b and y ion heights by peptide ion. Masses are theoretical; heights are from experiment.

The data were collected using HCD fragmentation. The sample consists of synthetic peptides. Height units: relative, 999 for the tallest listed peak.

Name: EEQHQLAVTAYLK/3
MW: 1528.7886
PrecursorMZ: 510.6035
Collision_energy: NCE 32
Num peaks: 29
147.1128 314 y1
247.6523 7 y4++
259.0925 30 b2
260.1969 396 y2
298.1761 62 y5++
326.6379 48 b5++
347.7103 13 y6++
383.1799 41 b6++
383.2289 7 y7++
387.1510 12 b3
418.6985 42 b7++
423.2602 338 y3
494.2973 369 y4
518.7565 4 b9++
572.3297 43 y10++
595.3450 999 y5
636.3589 5 y11++
652.2686 137 b5
694.4134 702 y6
700.8802 8 y12++
765.3526 87 b6
765.4505 313 y7
836.3897 132 b7
878.5346 88 y8
935.4581 25 b8
1006.5931 32 y9
1107.5430 3 b10
1143.6521 5 y10
1270.6062 1 b11

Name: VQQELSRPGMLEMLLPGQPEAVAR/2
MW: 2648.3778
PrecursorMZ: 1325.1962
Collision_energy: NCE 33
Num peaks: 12
175.1190 899 y1
228.1343 199 b2
416.2616 646 y4
485.2354 245 b4
642.3569 310 y6
841.4526 561 b7
924.4897 999 y9
1083.0822 386 y20++
1281.6984 383 y12
1368.6940 189 b12
1725.9026 572 b15
1808.9397 619 y17

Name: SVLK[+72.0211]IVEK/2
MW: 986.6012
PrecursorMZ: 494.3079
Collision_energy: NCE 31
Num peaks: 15
147.1128 211 y1
187.1077 718 b2
276.1554 160 y2
300.1918 42 b3
344.7156 6 y5++
375.2238 212 y3
401.2577 341 y6++
450.7919 22 y7++
488.3079 274 y4
500.3079 35 b4
613.3920 30 b5
688.4240 478 y5
712.4603 3 b6
801.5081 999 y6
900.5764 29 y7

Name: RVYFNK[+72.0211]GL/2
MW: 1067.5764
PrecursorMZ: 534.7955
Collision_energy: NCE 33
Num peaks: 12
132.1019 385 y1
189.1234 543 y2
256.1768 158 b2
389.2395 200 y3
419.2401 349 b3
440.7374 844 b6++
469.2481 73 b7++
503.2824 62 y4
566.3085 432 b4
680.3515 999 b5
880.4676 593 b6
937.4890 699 b7

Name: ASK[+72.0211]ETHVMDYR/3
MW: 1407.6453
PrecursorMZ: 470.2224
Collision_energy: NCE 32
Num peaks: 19
159.0764 132 b2
175.1190 360 y1
180.0999 7 b3++
227.1082 47 y3++
338.1823 999 y2
342.1627 115 y5++
359.1925 332 b3
363.6745 53 b6++
410.6922 117 y6++
525.7373 99 y8++
584.2497 140 y4
625.7953 156 y9++
669.3113 151 y10++
683.3181 150 y5
726.3417 12 b6
820.3770 64 y6
825.4101 102 b7
921.4247 32 y7
1050.4673 39 y8

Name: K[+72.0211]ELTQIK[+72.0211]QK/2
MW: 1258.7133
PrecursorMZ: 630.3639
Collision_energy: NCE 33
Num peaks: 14
147.1128 101 y1
275.1714 145 y2
330.1660 746 b2
443.2500 328 b3
475.2875 525 y3
544.2977 55 b4
588.3715 264 y4
672.3563 61 b5
716.4301 238 y5
785.4404 64 b6
817.4778 670 y6
930.5618 999 y7
985.5565 152 b7
1059.6045 324 y8

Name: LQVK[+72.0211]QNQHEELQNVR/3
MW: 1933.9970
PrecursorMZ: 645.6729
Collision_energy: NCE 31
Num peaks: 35
175.1190 156 y1
242.1499 999 b2
258.6481 5 y4++
274.1874 59 y2
341.2183 110 b3
388.2303 92 y3
444.2327 7 y7++
456.2509 12 b7++
512.7621 126 y8++
516.2889 118 y4
524.7803 5 b8++
541.3344 21 b4
576.7914 19 y9++
589.3016 14 b9++
629.3729 152 y5
633.8129 170 y10++
653.8229 13 b10++
669.3930 7 b5
697.8422 187 y11++
710.3650 4 b11++
758.4155 144 y6
783.4359 1 b6
797.9003 703 y12++
831.4157 3 b13++
847.4344 986 y13++
880.9500 2 b14++
887.4581 259 y7
911.4637 57 y14++
1024.5171 188 y8
1152.5756 40 y9
1177.5961 7 b9
1266.6185 100 y10
1306.6385 24 b10
1394.6771 68 y11
1419.7227 2 b11

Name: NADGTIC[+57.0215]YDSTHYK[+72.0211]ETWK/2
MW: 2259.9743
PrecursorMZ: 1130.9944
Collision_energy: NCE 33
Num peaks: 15
147.1128 431 y1
186.0873 999 b2
301.1143 369 b3
333.1921 423 y2
358.1357 206 b4
434.2398 583 y3
459.1834 652 b5
563.2824 430 y4
763.3985 670 y5
926.4618 811 y6
1063.5208 431 y7
1164.5684 662 y8
1251.6005 633 y9
1366.6273 542 y10
1529.6907 407 y11

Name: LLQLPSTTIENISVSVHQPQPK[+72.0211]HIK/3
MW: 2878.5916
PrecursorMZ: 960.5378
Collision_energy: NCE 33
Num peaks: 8
147.1128 139 y1
227.1754 340 b2
355.2340 999 b3
397.2558 87 y3
694.4246 286 y5
919.5359 326 y7
1206.6477 108 y21++
1556.8544 118 y13